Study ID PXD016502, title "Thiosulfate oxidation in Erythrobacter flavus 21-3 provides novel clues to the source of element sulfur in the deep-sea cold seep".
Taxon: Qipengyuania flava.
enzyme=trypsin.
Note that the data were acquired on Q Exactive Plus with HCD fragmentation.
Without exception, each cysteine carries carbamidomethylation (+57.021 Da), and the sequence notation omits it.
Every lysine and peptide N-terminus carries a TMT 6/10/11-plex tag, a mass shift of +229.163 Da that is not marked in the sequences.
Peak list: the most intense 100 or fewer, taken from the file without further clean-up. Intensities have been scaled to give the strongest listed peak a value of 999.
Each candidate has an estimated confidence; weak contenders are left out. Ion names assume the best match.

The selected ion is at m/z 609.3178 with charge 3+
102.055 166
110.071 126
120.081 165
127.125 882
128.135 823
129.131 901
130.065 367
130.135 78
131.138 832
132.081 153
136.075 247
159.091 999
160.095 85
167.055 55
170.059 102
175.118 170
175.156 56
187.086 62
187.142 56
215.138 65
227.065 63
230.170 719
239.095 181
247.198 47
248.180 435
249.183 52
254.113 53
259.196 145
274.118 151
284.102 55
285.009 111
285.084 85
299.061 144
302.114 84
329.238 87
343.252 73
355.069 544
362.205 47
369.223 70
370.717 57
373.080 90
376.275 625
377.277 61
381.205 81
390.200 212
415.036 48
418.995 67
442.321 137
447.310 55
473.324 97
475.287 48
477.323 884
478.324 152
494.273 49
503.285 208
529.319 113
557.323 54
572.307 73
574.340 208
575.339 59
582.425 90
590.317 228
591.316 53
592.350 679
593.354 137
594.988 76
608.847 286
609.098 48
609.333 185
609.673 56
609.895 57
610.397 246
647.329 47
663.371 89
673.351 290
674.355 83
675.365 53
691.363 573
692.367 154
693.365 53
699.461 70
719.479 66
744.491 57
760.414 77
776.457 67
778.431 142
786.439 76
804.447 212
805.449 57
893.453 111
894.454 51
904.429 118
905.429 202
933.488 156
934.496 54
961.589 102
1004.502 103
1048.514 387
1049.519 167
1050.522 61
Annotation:
* 159.091 = imm W
* 129.131 = reporter
* 477.323 = y2+
* 127.125 = reporter
* 131.138 = reporter
* 128.135 = reporter
* 230.170 = tag ion
* 592.350 = y3+
* 376.275 = y1+
* 691.363 = b4+
* 1048.514 = b7+
* 673.351 = b4-H2O+
* 590.317 = b3+
* 804.447 = b5+
* 390.200 = b1+
* 503.285 = b2+
* 574.340 = y3-H2O+
* 1049.519 = b7+ M+1
* 102.055 = imm E
* 933.488 = b6+
* 692.367 = b4+ M+1
* 478.324 = y2+ M+1
* 274.118 = int DW-CO
* 778.431 = y4+
* 593.354 = y3+ M+1
* 893.453 = y5+
* 663.371 = a4+
* 160.095 = imm W M+1
* 302.114 = int DW
* 674.355 = b4-H2O+ M+1
* 381.205 = y4-NH3++
* 130.135 = reporter
* 760.414 = y4-H2O+
* 786.439 = b5-H2O+
* 572.307 = b3-H2O+
* 776.457 = a5+
* 215.138 = int TL
* 377.277 = y1+ M+1
* 1050.522 = b7+ M+2
* 575.339 = y3-H2O+ M+1
* 805.449 = b5+ M+1
* 187.142 = int TL-CO
* 934.496 = b6+ M+1
* 693.365 = b4+ M+2
* 591.316 = b3+ M+1
* 675.365 = b4-H2O+ M+2
* 894.454 = y5+ M+1
* 475.287 = a2+
* 362.205 = a1+
Leading candidate: CLSTLEDWDTK - very strong
Modified residues: only the fixed ones
Molecular formula: C74[13C]8H130N16[15N]2O26S
Explained intensity: 67%
Bond coverage: 10 of 10
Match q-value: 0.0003
Order taken from the database: none